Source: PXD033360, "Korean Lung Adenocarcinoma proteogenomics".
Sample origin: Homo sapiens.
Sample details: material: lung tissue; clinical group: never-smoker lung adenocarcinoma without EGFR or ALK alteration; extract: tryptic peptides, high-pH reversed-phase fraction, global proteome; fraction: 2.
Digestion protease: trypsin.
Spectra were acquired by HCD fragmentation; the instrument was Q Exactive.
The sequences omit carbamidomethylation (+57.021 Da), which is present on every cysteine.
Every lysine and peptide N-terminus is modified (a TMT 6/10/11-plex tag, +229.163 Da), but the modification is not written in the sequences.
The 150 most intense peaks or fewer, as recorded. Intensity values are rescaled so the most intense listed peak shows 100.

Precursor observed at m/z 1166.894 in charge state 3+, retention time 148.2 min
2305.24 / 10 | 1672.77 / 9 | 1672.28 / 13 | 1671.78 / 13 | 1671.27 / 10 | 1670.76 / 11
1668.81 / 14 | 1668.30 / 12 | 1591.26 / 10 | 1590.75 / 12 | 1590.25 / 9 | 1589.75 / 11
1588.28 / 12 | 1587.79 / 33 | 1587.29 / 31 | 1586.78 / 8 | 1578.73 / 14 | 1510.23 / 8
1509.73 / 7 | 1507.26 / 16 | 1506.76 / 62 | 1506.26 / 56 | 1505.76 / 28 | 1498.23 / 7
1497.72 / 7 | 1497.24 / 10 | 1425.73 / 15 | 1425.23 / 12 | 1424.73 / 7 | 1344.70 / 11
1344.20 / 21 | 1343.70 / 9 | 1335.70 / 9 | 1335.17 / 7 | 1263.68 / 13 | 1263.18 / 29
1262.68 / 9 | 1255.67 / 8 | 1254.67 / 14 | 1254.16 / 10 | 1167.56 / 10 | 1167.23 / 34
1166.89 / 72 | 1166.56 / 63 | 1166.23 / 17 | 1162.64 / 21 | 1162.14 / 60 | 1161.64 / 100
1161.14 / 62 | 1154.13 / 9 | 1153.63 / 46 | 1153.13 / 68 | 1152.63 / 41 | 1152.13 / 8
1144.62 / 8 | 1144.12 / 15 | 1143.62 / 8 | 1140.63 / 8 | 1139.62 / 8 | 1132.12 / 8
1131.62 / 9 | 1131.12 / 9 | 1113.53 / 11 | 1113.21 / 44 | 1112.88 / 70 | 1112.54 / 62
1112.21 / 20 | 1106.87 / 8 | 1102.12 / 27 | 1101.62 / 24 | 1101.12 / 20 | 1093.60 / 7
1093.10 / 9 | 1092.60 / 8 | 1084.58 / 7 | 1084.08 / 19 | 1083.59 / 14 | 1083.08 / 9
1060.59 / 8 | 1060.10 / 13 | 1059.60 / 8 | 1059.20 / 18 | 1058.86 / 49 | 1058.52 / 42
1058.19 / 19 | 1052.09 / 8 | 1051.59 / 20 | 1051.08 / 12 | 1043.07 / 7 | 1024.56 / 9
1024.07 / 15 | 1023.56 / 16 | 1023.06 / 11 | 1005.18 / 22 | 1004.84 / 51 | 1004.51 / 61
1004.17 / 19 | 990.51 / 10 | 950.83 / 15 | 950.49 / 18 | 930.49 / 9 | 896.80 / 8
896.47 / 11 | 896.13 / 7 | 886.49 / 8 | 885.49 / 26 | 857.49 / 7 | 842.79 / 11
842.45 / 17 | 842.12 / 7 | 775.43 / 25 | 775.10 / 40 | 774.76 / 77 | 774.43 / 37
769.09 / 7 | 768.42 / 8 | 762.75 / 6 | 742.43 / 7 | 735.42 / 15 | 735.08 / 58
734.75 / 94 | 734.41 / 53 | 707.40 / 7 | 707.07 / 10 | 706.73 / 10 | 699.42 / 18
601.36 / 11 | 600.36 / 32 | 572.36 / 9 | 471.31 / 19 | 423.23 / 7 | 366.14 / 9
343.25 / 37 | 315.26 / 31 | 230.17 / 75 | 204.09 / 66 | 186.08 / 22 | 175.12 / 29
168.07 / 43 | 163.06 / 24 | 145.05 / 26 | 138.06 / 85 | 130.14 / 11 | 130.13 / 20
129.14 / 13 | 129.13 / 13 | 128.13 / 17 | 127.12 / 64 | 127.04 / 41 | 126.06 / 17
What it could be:
1. IQEVGEITNLRVN[Glycan:HexNAc2Hex6]FTR selected as M+2, 90%
PTMs: an N-glycan of composition HexNAc2Hex6 on N13
Elemental formula: C142[13C]4H243N28[15N]O68
Calculated mass: 3495.6553 Da
Share of listed intensity explained: 49%
Bond coverage: 7 of 15
Protein: Laminin subunit beta-3 (LAMB3, Q13751)
Residues: 208-223
Species: Homo sapiens
Fragment matches: Y1++ isotope 1161.64, ox HexNAc fragment 138.06, whole tag 230.17, precursor+++ 2nd isotope 1166.89, ox HexNAc 204.09, reporter ion 127.12, precursor+++ isotope 1166.56, Y5++ 2nd isotope 1506.76, Y1++ 1161.14, Y5+++ isotope 1004.51, Y1++ 2nd isotope 1162.14, Y5++ isotope 1506.26, Y5+++ 2nd isotope 1004.84, ox HexNAc-2H2O 168.07, b1 343.25, precursor+++ 3rd isotope 1167.23, b3 600.36, a1 315.26, y1 175.12, Y2++ isotope 1263.18, Y5++ 1505.76, b6 885.49, ox HexNAc-H2O 186.08, Y5+++ 3rd isotope 1005.18, Y3++ isotope 1344.20, Y1++ 3rd isotope 1162.64, reporter ion 130.13, Y5+++ 1004.17, b2 471.31, b4 699.42, precursor+++ 1166.23, reporter ion 128.13, Y2+++ isotope 842.45, Y5++ 3rd isotope 1507.26, Y4++ 2nd isotope 1425.73, reporter ion 129.14, reporter ion 129.13, Y0++ isotope 1060.10, Y2++ 2nd isotope 1263.68, Y4++ isotope 1425.23, Y2+++ 2nd isotope 842.79, reporter ion 130.14, b3 isotope 601.36, Y3++ 2nd isotope 1344.70, Y3+++ isotope 896.47, Y0+++ isotope 707.07, Y0+++ 706.73, Y3++ 1343.70, ox HexHexNAc 366.14, Y2++ 1262.68, a3 572.36, Y3+++ 2nd isotope 896.80, b6 isotope 886.49, Y0++ 2nd isotope 1060.59, Y0++ 1059.60, Y4++ 1424.73, Y2+++ 842.12, Y3+++ 896.13, y3 423.23, a6 857.49, Y0+++ 2nd isotope 707.40